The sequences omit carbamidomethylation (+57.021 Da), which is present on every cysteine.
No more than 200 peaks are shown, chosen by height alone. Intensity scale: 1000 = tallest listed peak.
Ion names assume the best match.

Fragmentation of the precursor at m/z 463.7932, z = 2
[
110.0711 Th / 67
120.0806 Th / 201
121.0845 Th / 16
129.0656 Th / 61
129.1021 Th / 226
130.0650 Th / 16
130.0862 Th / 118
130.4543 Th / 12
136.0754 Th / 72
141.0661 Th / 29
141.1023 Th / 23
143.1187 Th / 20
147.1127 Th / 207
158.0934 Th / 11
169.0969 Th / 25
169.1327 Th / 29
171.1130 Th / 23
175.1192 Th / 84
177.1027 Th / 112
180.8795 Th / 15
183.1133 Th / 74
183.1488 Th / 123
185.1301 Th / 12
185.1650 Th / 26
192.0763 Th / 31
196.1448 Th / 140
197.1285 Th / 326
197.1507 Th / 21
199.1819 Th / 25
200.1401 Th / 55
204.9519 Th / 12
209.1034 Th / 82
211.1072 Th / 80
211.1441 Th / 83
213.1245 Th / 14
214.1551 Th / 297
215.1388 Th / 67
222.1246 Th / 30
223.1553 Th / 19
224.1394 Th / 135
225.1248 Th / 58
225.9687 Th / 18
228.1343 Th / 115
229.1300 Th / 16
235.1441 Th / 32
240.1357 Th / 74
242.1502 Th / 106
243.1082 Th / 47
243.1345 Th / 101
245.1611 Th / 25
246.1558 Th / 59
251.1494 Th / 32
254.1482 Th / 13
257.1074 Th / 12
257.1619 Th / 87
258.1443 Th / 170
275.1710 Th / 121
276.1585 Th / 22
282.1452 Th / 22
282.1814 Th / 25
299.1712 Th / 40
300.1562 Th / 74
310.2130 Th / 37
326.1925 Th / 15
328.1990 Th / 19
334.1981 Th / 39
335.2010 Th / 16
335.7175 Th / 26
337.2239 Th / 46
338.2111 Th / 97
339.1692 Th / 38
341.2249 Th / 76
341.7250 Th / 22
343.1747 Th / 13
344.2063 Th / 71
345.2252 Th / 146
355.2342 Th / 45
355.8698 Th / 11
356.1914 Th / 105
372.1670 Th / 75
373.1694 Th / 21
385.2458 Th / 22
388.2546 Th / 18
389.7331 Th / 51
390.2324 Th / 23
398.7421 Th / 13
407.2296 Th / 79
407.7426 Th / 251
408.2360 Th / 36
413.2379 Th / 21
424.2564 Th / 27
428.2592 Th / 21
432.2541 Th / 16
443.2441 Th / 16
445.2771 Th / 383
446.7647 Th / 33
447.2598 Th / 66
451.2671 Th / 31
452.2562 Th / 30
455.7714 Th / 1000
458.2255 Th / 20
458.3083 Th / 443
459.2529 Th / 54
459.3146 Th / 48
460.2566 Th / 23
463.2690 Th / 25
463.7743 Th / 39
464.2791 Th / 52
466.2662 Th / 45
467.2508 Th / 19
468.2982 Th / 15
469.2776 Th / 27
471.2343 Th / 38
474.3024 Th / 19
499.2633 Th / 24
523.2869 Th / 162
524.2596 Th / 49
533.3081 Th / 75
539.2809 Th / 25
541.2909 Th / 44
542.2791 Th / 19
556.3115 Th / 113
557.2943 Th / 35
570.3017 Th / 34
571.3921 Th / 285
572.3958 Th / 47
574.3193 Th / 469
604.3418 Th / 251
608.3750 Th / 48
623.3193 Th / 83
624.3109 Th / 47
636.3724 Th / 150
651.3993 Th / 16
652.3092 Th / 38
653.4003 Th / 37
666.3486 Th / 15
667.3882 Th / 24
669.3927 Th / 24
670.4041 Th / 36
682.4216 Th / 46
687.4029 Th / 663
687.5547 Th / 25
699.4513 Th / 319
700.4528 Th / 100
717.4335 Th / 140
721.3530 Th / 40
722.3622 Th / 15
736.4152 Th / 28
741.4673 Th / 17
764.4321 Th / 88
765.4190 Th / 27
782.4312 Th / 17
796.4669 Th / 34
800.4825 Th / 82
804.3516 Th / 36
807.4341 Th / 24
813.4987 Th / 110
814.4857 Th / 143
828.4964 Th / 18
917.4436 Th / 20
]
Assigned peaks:
y1 +R 175.1192
y2 +A 246.1558
y3 +V 345.2252
y4 +L 458.3083
y5 +I 571.3921
y6 +Q 699.4513
y7 +N 813.4987
b2 +LN 228.1343
b3 +Q 356.1914
b4 +I 469.2776
y1-NH3 158.0934
y2-NH3 229.1300
y6-NH3 682.4216
y7-NH3 796.4669
y7-NH3++ 398.7421
b2-NH3 211.1072
b3-NH3 339.1692
b4-H2O 451.2671
a2 200.1401
a3 328.1990
y4 M+1 459.3146
y5 M+1 572.3958
y6 M+1 700.4528
What it could be: {"LNQILVAR": "99%"}
Molecular formula: C41H75N13O11 | Calculated monoisotopic mass: 925.5709 Da | Mass error: +1.0 ppm | Residues the ladder does not order: none
Likely also present: QLLEGLQK (2+, m/z 464.78): y1 147.1127, b2 242.1502, y2 275.1710, b3 355.2342, y3 388.2546, y4 445.2771, y5 574.3193, y6 687.4029, y7 800.4825

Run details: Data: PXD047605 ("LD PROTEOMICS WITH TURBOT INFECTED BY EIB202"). Sampled organism(s): Scophthalmus maximus. Conditions of this sample: material: liver lipid droplets; time: 48 hours post-injection; treatment: PBS injection (control). Peptides were produced with trypsin as the protease. The peptide ions were fragmented by HCD; the mass spectrometer was Q Exactive HF.